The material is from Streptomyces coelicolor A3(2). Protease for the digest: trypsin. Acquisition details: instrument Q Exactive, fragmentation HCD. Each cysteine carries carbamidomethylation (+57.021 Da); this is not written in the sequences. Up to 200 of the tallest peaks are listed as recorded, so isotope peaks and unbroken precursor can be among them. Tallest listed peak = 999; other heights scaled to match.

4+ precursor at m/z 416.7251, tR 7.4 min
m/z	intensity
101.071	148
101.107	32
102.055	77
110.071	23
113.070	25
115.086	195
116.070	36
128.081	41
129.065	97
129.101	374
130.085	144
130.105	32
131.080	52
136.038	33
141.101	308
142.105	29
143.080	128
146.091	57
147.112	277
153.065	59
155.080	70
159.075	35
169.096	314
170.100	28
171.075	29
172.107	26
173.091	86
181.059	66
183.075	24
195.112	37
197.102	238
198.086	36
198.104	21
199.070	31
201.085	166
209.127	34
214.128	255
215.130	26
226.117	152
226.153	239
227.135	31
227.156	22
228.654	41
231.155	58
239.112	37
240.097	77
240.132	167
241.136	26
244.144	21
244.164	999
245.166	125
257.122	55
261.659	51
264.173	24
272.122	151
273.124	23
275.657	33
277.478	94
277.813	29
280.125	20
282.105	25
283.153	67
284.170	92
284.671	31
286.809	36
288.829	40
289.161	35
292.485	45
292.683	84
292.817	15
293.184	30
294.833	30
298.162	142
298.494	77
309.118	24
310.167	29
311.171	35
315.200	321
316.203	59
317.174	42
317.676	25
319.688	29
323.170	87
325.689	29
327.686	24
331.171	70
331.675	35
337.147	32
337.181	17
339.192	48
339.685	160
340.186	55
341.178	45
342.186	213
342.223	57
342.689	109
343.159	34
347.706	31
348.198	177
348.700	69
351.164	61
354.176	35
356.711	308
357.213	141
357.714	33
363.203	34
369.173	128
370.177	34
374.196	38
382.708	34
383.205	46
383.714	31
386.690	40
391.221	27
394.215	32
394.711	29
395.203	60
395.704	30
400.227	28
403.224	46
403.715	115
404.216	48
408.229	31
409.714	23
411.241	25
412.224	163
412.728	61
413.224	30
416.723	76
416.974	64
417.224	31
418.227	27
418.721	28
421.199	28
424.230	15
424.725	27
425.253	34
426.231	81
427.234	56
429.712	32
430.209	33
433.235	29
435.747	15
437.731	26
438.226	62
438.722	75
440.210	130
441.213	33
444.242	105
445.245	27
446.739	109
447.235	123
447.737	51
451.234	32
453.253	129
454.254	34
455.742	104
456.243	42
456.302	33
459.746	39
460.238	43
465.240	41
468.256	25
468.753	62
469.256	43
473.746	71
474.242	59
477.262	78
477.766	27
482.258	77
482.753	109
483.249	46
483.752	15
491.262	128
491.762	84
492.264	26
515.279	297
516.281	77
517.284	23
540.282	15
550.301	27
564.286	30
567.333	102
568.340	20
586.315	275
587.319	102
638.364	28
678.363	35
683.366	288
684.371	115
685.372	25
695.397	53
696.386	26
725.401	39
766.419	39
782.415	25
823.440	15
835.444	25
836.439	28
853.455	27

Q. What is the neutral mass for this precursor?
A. 1662.871 Da, i.e. (m/z − 1.00728) × 4.

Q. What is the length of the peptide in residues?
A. Peptide length = 16 residues.

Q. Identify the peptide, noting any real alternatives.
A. GRKPQQQSAPAAEAPK - secure

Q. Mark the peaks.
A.
y(1) +K	147.112
y(2) +P	244.164
y(3) +A	315.200
y(4) +E	444.242
y(5) +A	515.279
y(6) +A	586.315
y(7) +P	683.366
y(7)(2+)	342.186
b(2) +GR	214.128
b(3) +K	342.223
b(5) +PQ	567.333
b(5)(2+)	284.170
b(6)(2+) +Q	348.198
b(7) +Q	823.440
b(7)(2+)	412.224
b(8)(2+) +S	455.742
b(9)(2+) +A	491.262
b(14)(3+)	474.242
y(1)-H2O	129.101
y(1)-NH3	130.085
y(2)-H2O	226.153
y(2)-NH3	227.135
y(4)-H2O	426.231
b(2)-NH3	197.102
b(5)-NH3	550.301
b(5)-NH3(2+)	275.657
b(6)-NH3	678.363
b(6)-H2O(2+)	339.192
b(6)-NH3(2+)	339.685
b(7)-H2O(2+)	403.224
b(7)-NH3(2+)	403.715
b(8)-H2O(2+)	446.739
b(9)-H2O(2+)	482.258
b(9)-NH3(2+)	482.753
p(4+)	416.723
int. AA-CO	115.086
int. SA-CO	131.080
int. AP-CO	141.101
int. AA	143.080
int. SA	159.075
int. AP	169.096
int. AE-CO	173.091
int. AE-H2O	183.075
int. AE	201.085
int. PQ	226.117
int. APA	240.132
int. QQ	257.122
int. AAE	272.122
int. APAA	311.171
int. AAEA	343.159
int. PQQ	354.176
int. PAAE	369.173
int. PAAEA	440.210
immonium Q	101.071
immonium K	101.107
immonium E	102.055
y(1)-H2O isotope	130.105
int. AP-CO isotope	142.105
int. AP isotope	170.100
b(2)-NH3 isotope	198.104
b(2) isotope	215.130
y(2)-H2O isotope	227.156
int. APA isotope	241.136
y(2) isotope	245.166
int. AAE isotope	273.124
b(5)(2+) isotope	284.671
y(3) isotope	316.203
b(6)-NH3(2+) isotope	340.186
y(7)(2+) isotope	342.689
b(6)(2+) isotope	348.700
int. PAAE isotope	370.177
b(7)-NH3(2+) isotope	404.216
b(7)(2+) isotope	412.728
p(4+) isotope	416.974
p(4+) 2nd isotope	417.224
int. PAAEA isotope	441.213
y(4) isotope	445.245
b(8)(2+) isotope	456.243
b(9)(2+) isotope	491.762
b(9)(2+) 2nd isotope	492.264
y(5) isotope	516.281
y(5) 2nd isotope	517.284
b(5) isotope	568.340
y(6) isotope	587.319
y(7) isotope	684.371
y(7) 2nd isotope	685.372

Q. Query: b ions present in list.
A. b2, b3, b5, b6, b7, b8, b9 and b14.